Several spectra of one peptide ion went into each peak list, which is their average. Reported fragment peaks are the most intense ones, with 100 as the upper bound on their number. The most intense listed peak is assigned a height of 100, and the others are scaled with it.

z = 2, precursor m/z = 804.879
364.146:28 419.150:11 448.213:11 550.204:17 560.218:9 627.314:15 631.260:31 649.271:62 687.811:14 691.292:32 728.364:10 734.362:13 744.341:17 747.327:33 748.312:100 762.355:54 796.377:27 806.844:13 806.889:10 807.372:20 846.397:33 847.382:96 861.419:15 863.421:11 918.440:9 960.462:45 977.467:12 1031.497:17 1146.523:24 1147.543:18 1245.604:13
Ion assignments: 364.146 is b(3)+ | 448.213 is y(4)+ | 560.218 is b(5)-H2O+ | 631.260 is b(6)-H2O+ | 649.271 is b(6)+ | 687.811 is y(14)++ | 691.292 is y(7)+ | 734.362 is a(7)+ | 744.341 is b(7)-H2O+ | 748.312 is y(8)+ | 762.355 is b(7)+ | 847.382 is y(9)+ | 861.419 is b(8)+ | 918.440 is b(9)+ | 960.462 is y(10)+ | 1031.497 is y(11)+ | 1146.523 is y(12)+ | 1147.543 is y(12)+ isotope | 1245.604 is y(13)+
Top candidate: SFEVDAIVGADGAN[Deamidated]SR
Probability correct: 99%
Modifications: deamidation on N14
Calculated mass: 1607.7427 Da
Bonds covered: 9 of 15
Order taken from the database: S1-F2, A10-G12, A13-R16

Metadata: The sample material stems from Zea mays. Fragmentation type: CID.